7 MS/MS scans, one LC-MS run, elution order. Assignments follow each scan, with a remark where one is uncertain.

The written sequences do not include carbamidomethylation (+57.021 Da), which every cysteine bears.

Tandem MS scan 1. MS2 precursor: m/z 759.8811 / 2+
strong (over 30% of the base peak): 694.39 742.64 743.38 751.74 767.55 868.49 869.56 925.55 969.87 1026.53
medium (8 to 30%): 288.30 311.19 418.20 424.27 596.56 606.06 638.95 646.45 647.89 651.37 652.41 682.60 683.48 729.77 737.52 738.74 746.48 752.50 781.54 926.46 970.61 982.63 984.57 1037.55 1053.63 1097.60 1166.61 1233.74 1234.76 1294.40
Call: unassigned

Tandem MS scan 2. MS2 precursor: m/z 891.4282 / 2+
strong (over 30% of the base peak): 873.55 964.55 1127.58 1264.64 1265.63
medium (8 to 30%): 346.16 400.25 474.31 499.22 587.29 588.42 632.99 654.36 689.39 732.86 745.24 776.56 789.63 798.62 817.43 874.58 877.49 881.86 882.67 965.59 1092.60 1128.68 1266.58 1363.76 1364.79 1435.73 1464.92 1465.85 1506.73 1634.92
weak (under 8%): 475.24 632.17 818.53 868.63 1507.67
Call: DNSTVTAEFKNVDDVK
Estimated probability: 90%
Runners-up: NAMTVHYSGMTLEAQK as its M+1 isotope, 5%
Another sequence also explains some of the peaks.
Calculated monoisotopic mass: 1780.8479 Da
Precursor mass error: -3.4 ppm
Identified fragments (first sequence):
b4-H2O+ 400.25
b5-H2O+ 499.22
b7+ or y6+ 689.39
y7+ 817.43
prec-H2O++ 882.67
y8+ 964.55
y8+ isotope 965.59
y12+ 1364.79
y13+ 1465.85

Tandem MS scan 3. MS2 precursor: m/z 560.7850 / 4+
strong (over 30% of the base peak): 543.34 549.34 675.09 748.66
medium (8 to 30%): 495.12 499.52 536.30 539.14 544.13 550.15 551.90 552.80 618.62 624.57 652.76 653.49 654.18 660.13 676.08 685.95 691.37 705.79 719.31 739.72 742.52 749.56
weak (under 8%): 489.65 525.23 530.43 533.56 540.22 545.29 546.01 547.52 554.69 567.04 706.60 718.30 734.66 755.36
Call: no peptide assigned

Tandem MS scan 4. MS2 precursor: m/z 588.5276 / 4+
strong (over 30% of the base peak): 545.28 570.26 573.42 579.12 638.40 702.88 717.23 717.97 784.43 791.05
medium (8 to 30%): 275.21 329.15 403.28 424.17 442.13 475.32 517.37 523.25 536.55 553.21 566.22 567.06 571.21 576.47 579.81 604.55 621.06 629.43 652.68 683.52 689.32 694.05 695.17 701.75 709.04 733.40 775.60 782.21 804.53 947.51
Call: VWGYDYYEDANTVNVHIHR
Estimated probability: 90%
Calculated monoisotopic mass: 2350.0767 Da
Precursor mass error: +2.0 ppm
Identified fragments:
y9++ 545.28
y11++ 638.40
y12++ 702.88
y6+ or y13-H2O++ 775.60
b6+ or y13++ 784.43
b7+ 947.51

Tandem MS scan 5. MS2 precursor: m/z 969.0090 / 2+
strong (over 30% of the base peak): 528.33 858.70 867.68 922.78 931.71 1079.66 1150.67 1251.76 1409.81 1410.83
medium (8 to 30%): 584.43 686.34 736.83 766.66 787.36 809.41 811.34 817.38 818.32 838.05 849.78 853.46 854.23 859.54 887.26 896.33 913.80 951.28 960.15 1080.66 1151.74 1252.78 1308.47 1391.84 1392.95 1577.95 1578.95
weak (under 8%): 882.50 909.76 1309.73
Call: no reliable match

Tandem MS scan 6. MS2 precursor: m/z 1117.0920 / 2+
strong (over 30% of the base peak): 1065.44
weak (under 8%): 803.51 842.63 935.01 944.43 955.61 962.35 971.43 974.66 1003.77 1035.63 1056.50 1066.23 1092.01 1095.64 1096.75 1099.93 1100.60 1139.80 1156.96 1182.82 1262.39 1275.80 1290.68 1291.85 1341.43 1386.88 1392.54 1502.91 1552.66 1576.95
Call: no confident match

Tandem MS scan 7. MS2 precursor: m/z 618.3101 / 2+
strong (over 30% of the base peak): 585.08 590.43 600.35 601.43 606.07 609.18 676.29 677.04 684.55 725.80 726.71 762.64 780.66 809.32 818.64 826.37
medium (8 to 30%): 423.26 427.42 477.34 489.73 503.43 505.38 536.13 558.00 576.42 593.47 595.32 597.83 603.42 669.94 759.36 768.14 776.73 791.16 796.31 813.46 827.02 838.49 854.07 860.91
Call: no confident match

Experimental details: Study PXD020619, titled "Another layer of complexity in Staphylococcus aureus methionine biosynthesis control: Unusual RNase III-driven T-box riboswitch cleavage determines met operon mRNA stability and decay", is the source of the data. This sample is of Staphylococcus aureus subsp. aureus str. Newman origin. Conditions of this sample: strain: Newman; material: cells; medium: chemically defined medium without methionine; treatment: methionine addition after methionine deprivation; dose: 10 mM methionine; time: 240 min after methionine addition; method: Orbitrap Elite, label-free. Digestion of the proteins employed trypsin. Method used for fragmentation: CID. Fragment m/z values are accurate only to about 0.5.